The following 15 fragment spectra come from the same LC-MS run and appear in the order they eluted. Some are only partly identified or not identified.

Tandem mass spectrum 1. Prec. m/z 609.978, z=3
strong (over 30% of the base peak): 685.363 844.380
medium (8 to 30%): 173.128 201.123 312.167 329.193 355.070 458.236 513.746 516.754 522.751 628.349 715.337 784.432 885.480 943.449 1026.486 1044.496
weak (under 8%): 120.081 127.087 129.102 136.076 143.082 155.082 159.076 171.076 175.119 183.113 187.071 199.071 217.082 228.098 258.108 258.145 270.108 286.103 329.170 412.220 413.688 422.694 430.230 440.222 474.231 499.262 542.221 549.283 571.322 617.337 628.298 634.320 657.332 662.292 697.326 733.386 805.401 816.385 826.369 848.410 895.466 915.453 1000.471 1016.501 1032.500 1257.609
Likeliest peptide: (cam)-VRGEESEVTVGGLEPGR (fair)
Measured neutral mass: 1826.912 Da
Assigned peaks: 685.36 y7 | 844.38 b7 | 329.19 y3 | 1026.49 b9-H2O | 943.45 b8 | 784.43 y8 | 1044.50 b9 | 513.75 b9-H2O++ | 885.48 y9 | 522.75 b9++ | 458.24 y4 | 312.17 y3-NH3 | 715.34 b6 | 173.13 internal VT-CO | 201.12 internal VT | 175.12 y1 | 413.69 b7-H2O++ | 183.11 internal VT-H2O | 422.69 b7++ | 571.32 y5 | 816.39 a7 | 697.33 b6-H2O | 129.10 a1 | 258.15 internal TVG | 1257.61 b12 | 915.45 a8 | 440.22 y4-H2O | 499.26 b4 | 187.07 internal GE | 1016.50 a9 | 155.08 internal PG | 127.09 internal PG-CO | 199.07 internal ES-H2O | 159.08 internal GE-CO | 826.37 b7-H2O | 217.08 internal ES

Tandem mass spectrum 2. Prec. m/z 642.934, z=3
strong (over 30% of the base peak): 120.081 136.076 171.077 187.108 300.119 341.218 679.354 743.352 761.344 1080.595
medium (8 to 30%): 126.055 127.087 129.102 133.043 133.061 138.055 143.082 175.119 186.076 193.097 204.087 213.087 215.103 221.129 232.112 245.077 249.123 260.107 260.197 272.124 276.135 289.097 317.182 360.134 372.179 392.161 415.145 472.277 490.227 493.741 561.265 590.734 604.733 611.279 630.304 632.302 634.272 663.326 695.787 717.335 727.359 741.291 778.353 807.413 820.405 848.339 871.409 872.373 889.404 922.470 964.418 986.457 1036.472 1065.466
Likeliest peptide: DVC(cam)QAIDHGC(cam)EHIC(cam)VN (tentative)
Measured neutral mass: 1925.780 Da
Assigned peaks: 187.11 a2 | 133.04 immonium C(cam) | 215.10 b2 | 133.06 y1 | 848.34 b14++ | 392.16 y3

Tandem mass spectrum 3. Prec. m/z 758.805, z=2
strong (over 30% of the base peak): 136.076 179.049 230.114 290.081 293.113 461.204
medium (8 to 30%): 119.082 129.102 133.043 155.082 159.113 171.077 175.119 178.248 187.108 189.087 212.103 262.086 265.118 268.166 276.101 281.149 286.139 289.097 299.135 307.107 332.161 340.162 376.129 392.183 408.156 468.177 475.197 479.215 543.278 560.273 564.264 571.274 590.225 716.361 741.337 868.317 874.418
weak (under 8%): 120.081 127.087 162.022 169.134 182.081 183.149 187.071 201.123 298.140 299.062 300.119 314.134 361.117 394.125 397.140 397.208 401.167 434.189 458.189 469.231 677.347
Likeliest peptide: TC(cam)NVDYDIGATQC(cam) (firm)
Calculated mass: 1515.5970 Da; Cleavages seen: 8 of 12; Taxon: Homo sapiens; Measured neutral mass: 1515.595 Da
Assigned peaks: 230.11 internal GAT | 290.08 y2-NH3 | 136.08 immonium Y | 179.05 y1 | 262.09 b2 | 392.18 internal YDI | 289.10 y2-H2O | 133.04 immonium C(cam) | 212.10 internal GAT-H2O | 376.13 b3 | 307.11 y2 | 475.20 b4 | 868.32 b7 | 286.14 internal DIG | 408.16 y3 | 590.23 b5 | 394.13 internal DYD

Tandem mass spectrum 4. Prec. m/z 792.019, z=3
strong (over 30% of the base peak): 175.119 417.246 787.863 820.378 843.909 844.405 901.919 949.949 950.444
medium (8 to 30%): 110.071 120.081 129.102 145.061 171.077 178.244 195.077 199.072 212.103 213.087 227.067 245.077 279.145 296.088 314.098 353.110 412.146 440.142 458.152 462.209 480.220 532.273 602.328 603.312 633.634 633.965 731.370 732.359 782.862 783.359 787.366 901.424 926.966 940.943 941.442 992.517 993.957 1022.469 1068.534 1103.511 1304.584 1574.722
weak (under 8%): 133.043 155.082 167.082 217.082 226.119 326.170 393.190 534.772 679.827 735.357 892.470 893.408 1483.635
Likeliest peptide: EDSGSPDLSET(-h2o)TSAFHEANLER (speculative); EDSGSPDLSETT(-h2o)SAFHEANLER (speculative); EDSGSPDLS(-h2o)ETTSAFHEANLER (speculative); EDSGSPDLSETTS(-h2o)AFHEANLER (speculative)
Measured neutral mass: 2373.035 Da
Assigned peaks under the best match: 844.41 y15++ isotope | 901.92 y16++ isotope | 949.95 y17++ | 787.86 y14++ isotope | 417.25 y3 | 175.12 y1 | 843.91 y15++ | 901.42 y16++ | 787.37 y14++ | 941.44 y17-NH3++ | 314.10 b3-H2O | 227.07 b2-H2O | 458.15 b5-H2O | 110.07 immonium H | 120.08 immonium F | 602.33 y5 | 245.08 b2 | 731.37 y6 | 940.94 y17-H2O++ | 217.08 a2 | 326.17 internal PDL

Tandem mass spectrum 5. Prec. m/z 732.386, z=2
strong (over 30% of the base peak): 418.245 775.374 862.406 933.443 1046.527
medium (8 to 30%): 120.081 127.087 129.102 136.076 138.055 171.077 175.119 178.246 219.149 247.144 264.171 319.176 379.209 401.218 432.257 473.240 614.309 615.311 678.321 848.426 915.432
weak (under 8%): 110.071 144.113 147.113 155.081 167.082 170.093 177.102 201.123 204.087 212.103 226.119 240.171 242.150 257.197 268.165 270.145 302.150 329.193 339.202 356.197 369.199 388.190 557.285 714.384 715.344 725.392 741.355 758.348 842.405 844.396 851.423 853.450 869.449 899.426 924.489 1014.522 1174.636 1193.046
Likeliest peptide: VFK(carb)IASPPSDFGR (good)
Calculated mass: 1462.7569 Da; Cleavages seen: 8 of 12; Taxon: Homo sapiens; Measured neutral mass: 1462.757 Da
Assigned peaks: 933.44 y9 | 775.37 y7 | 862.41 y8 | 1046.53 y10 | 418.25 b3 | 379.21 y3 | 175.12 y1 | 120.08 immonium F | 219.15 a2 | 247.14 b2 | 678.32 y6 | 401.22 b3-NH3 | 915.43 y9-H2O | 319.18 internal FK(carb) | 758.35 y7-NH3 | 388.19 y7++ | 844.40 y8-H2O

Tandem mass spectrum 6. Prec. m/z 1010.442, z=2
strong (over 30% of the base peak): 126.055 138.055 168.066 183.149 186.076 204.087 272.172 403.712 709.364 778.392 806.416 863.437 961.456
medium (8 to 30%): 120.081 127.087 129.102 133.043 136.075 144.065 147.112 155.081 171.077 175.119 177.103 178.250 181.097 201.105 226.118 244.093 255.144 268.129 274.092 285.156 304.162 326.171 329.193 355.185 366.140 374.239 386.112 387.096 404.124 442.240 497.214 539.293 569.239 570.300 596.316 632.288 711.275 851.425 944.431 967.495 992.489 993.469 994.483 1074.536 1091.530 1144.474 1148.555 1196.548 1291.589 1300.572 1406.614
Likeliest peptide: QDC(cam)PIDGC(cam)LS(-h2o)NPC(cam)FAGVK (good)
Calculated mass: 2018.8649 Da; Cleavages seen: 9 of 17; Taxon: Homo sapiens; Measured neutral mass: 2018.869 Da
Assigned peaks: 961.46 y9 | 778.39 y7 | 404.12 b3 | 120.08 immonium F | 133.04 immonium C(cam) | 1406.61 y13 | 387.10 b3-NH3 | 1291.59 y12 | 374.24 y4 | 1074.54 y10 | 244.09 b2 | 386.11 b3-H2O | 944.43 y9-NH3 | 147.11 y1 | 129.10 y1-H2O | 711.28 b6-H2O

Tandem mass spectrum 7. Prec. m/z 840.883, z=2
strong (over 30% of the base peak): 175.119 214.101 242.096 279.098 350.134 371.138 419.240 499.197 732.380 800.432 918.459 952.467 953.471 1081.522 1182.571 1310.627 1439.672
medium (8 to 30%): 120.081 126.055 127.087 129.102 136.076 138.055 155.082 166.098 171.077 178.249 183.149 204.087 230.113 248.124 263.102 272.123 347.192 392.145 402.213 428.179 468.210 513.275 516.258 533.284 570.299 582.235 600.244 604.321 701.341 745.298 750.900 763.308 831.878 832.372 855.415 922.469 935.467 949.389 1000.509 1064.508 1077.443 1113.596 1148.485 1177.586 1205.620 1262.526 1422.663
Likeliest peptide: QME(-h2o)QTYWQANPFR (tentative)
Measured neutral mass: 1679.751 Da
Assigned peaks: 242.10 b2-H2O | 918.46 y7 | 1182.57 y9 | 1081.52 y8 | 175.12 y1 | 371.14 b3 | 1310.63 y10 | 499.20 b4 | 419.24 y3 | 732.38 y6 | 832.37 parent-NH3++ | 136.08 immonium Y | 582.24 b5-H2O | 763.31 b6 | 831.88 parent-H2O++ | 604.32 y5 | 120.08 immonium F | 1262.53 b10 | 1077.44 b8 | 533.28 y4 | 402.21 y3-NH3 | 745.30 b6-H2O | 949.39 b7 | 600.24 b5 | 1148.49 b9 | 230.11 internal QT | 516.26 y4-NH3

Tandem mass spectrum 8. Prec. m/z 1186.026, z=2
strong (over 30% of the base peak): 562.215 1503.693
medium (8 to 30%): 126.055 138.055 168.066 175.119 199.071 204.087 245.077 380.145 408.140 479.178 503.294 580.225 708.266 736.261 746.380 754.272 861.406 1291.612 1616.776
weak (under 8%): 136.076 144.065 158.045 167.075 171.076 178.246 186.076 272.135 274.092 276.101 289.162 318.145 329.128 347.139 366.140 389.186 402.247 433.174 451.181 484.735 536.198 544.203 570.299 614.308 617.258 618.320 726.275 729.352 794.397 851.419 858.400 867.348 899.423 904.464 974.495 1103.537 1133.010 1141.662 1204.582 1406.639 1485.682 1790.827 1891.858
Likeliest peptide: (carb)-NDYATM(ox)LPDSTEIDQDTINR (fair)
Measured neutral mass: 2370.037 Da
Assigned peaks: 1503.69 y13 | 746.38 y6 | 503.29 y4 | 1291.61 y11 | 1616.78 y14 | 861.41 y7 | 175.12 y1 | 1485.68 y13-H2O | 289.16 y2 | 974.50 y8 | 1103.54 y9 | 1204.58 y10 | 1406.64 y12 | 618.32 y5 | 136.08 immonium Y | 729.35 y6-NH3 | 451.18 internal DYAT | 402.25 y3 | 272.14 y2-NH3

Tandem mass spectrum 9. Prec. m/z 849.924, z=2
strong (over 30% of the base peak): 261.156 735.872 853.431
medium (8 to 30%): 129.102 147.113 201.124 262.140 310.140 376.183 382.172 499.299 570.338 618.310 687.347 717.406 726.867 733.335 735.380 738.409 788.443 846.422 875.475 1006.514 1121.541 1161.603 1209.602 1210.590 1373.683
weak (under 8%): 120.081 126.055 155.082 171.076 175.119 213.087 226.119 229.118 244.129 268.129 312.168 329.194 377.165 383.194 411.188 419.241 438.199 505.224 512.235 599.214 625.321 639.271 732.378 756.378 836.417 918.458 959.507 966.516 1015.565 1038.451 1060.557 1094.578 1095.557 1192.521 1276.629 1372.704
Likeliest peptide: DLPPDTTLLDLQ(deam)N(deam)NK (fair); DLPPDTTLLDLQN(deam)N(deam)K (speculative); DLPPDTTLLDLQ(deam)NN(deam)K (speculative)
Taxon: Homo sapiens; Measured neutral mass: 1697.833 Da
Assigned peaks under the best match: 735.87 y13++ | 261.16 y2 | 853.43 b8 | 1373.68 y12 | 201.12 a2 | 129.10 y1-H2O | 376.18 y3 | 310.14 internal PPD | 618.31 y5 | 726.87 y13-H2O++ | 846.42 y7 | 687.35 y12++ | 733.34 y6 | 1161.60 y10 | 147.11 y1 | 229.12 b2 | 411.19 internal PPDT | 625.32 internal PPDTTL | 1276.63 y11 | 1060.56 y9 | 959.51 y8 | 244.13 y2-NH3 | 966.52 b9 | 512.24 internal PPDTT | 213.09 internal PD | 505.22 y4

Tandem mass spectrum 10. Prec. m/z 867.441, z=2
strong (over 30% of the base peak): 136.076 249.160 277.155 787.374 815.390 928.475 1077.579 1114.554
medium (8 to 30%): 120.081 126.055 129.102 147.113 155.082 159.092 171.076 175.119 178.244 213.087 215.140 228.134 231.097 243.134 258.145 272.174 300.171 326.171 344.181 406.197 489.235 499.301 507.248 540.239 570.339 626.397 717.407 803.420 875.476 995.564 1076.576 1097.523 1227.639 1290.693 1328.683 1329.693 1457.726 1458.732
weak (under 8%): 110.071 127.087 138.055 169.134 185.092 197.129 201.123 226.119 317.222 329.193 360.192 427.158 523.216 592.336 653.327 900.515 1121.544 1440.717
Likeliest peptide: YLETLWLDNT(-h2o)NLEK (speculative); YLETLWLD(-h2o)NTNLEK (speculative); YLETLWLDNTNLE(-h2o)K (speculative)
Taxon: Homo sapiens; Measured neutral mass: 1732.867 Da
Assigned peaks under the best match: 1114.55 y9 | 249.16 a2 | 136.08 immonium Y | 928.48 y8 | 277.16 b2 | 815.39 y7 | 1227.64 y10 | 326.17 internal LET-H2O | 159.09 immonium W | 1329.69 y11 isotope | 1328.68 y11 | 489.24 b4-H2O | 406.20 b3 | 1458.73 b12 | 1457.73 y12 | 213.09 internal ET-H2O | 243.13 internal LE | 507.25 b4 | 344.18 internal LET | 1097.52 y9-NH3 | 272.17 internal LW-CO | 258.15 y2-H2O | 228.13 internal NL | 231.10 internal ET | 300.17 internal LW | 129.10 y1-H2O | 215.14 internal TL | 147.11 y1 | 197.13 internal TL-H2O | 1440.72 b12-H2O | 427.16 internal DNT(-h2o)N

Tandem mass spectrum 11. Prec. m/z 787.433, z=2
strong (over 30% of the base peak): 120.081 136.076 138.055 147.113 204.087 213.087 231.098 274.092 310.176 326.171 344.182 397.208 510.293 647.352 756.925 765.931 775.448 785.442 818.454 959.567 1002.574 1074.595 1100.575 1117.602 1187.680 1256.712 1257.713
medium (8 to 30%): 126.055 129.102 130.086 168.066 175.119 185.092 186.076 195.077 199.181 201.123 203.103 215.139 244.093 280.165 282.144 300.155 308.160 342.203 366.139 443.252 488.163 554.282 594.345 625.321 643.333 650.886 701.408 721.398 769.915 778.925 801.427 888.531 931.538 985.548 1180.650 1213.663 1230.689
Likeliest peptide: ETLLDAIK(carb)HISYK (good)
Calculated mass: 1572.8512 Da; Cleavages seen: 11 of 12; Taxon: Homo sapiens; Measured neutral mass: 1572.851 Da
Assigned peaks: 326.17 b3-H2O | 213.09 b2-H2O | 647.35 y5 | 397.21 y3 | 344.18 b3 | 1117.60 y9 | 136.08 immonium Y | 1100.58 y9-NH3 | 231.10 b2 | 510.29 y4 | 1002.57 y8 | 147.11 y1 | 818.45 y6 | 310.18 y2 | 625.32 b6-H2O | 342.20 internal LLD | 931.54 y7 | 129.10 y1-H2O | 554.28 b5-H2O | 985.55 y8-NH3 | 1230.69 y10 | 778.93 parent-NH3++ | 201.12 internal IS | 1213.66 y10-NH3 | 215.14 internal TL | 801.43 y6-NH3 | 300.16 internal LDA | 203.10 a2 | 643.33 b6 | 130.09 y1-NH3 | 443.25 internal TLLD

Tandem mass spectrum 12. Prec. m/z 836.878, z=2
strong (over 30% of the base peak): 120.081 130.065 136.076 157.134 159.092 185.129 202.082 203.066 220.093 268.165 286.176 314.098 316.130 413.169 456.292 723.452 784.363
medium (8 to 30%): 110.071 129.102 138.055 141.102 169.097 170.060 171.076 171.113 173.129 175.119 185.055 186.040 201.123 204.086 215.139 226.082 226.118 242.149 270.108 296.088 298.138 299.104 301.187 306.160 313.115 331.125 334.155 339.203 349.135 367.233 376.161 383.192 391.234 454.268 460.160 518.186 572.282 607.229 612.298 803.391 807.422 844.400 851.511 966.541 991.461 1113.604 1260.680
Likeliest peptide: ALTVAC(cam)NNFFWENS (good)
Calculated mass: 1671.7351 Da; Cleavages seen: 6 of 13; Taxon: Homo sapiens; Measured neutral mass: 1671.741 Da
Assigned peaks: 159.09 immonium W | 120.08 immonium F | 268.17 b3-H2O | 203.07 y2-NH3 | 220.09 y2 | 286.18 b3 | 185.13 b2 | 157.13 a2 | 202.08 y2-H2O | 991.46 b9 | 367.23 b4-H2O | 518.19 y4-NH3 | 331.13 y3-H2O | 376.16 internal NNF | 460.16 internal AC(cam)NN | 844.40 b8 | 349.14 y3

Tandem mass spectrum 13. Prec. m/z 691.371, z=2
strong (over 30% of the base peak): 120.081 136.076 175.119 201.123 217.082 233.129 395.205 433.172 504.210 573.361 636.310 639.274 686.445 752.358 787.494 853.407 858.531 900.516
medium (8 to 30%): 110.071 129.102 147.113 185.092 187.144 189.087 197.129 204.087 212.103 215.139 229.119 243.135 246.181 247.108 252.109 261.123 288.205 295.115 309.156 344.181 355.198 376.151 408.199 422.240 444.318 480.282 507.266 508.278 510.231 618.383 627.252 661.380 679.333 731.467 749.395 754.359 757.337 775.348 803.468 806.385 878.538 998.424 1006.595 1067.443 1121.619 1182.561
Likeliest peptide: (+26)-FSDGAFLGVTTLK (good)
Calculated mass: 1380.7289 Da; Cleavages seen: 7 of 12; Taxon: Homo sapiens; Measured neutral mass: 1380.727 Da
Assigned peaks: 120.08 immonium F | 233.13 a2 | 433.17 b4 | 504.21 b5 | 1121.62 y11 | 878.54 y8 | 618.38 y6 | 731.47 y7 | 147.11 y1 | 1006.60 y10 | 261.12 b2 | 376.15 b3 | 129.10 y1-H2O

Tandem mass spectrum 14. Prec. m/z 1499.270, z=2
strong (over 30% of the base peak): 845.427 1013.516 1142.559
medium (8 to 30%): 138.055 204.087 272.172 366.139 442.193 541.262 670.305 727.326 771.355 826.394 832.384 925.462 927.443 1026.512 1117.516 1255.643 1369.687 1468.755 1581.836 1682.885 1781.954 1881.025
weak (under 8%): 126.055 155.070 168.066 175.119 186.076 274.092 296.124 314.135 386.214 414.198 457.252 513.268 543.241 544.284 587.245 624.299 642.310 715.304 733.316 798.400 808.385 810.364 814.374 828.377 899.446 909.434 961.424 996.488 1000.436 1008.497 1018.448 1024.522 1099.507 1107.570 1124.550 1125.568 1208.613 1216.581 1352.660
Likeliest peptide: (carb)-FTPSEQVEGVVVTLVNLEPAPGFSANPR (tentative)
Measured neutral mass: 2996.525 Da
Assigned peaks: 1013.52 y10 | 845.43 y8 | 1142.56 y11 | 1369.69 y13 | 442.19 internal PSEQ | 1468.76 y14 | 541.26 internal PSEQV | 1682.89 y16 | 272.17 y2 | 670.31 internal PSEQVE | 832.38 b7 | 1781.95 y17 | 1255.64 y12 | 1881.03 y18 | 1581.84 y15 | 1117.52 b10 | 544.28 y5 | 386.21 y3 | 296.12 internal PSE-H2O | 715.30 b6-H2O | 1018.45 b9 | 814.37 b7-H2O | 1124.55 y11-H2O | 733.32 b6 | 314.14 internal PSE | 1216.58 b11 | 457.25 y4 | 996.49 y10-NH3 | 175.12 y1 | 1000.44 b9-H2O | 1352.66 y13-NH3 | 1099.51 b10-H2O | 414.20 internal QVEG | 587.25 b5-H2O | 961.42 b8

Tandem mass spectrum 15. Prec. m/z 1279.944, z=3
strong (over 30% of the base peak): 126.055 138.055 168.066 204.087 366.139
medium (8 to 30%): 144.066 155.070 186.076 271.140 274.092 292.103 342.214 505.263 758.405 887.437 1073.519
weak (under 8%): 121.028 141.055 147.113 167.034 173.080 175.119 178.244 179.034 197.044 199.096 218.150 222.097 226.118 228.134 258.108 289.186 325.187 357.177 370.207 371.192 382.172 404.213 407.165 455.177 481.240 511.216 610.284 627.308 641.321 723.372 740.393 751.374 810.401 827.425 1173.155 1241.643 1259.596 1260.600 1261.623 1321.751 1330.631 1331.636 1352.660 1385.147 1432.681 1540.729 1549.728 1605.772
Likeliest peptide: VGNVQELSELSEQ(deam)VLETLHDAM(ox)HETLC(cam)PGVTDAAK (fair)
Measured neutral mass: 3836.810 Da
Assigned peaks: 271.14 b3 | 758.41 y8 | 342.21 a4 | 505.26 y5 | 610.28 b6-NH3 | 810.40 b8-NH3 | 404.21 y4 | 370.21 b4 | 289.19 y3 | 371.19 y8-NH3++ | 827.43 b8 | 481.24 b5-NH3 | 1385.15 y25++ | 1549.73 y28++ | 740.39 b7 | 723.37 b7-NH3 | 218.15 y2 | 627.31 b6 | 147.11 y1 | 1432.68 y26-H2O++

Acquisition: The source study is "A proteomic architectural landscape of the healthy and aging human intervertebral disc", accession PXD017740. The sample comes from Homo sapiens. Sample conditions: material: intervertebral disc; extract: 4M guanidine hydrochloride extract, tryptic peptides; fraction: high pH reversed-phase fraction 2. Enzyme: trypsin. Acquisition details: instrument Orbitrap Fusion Lumos, fragmentation HCD.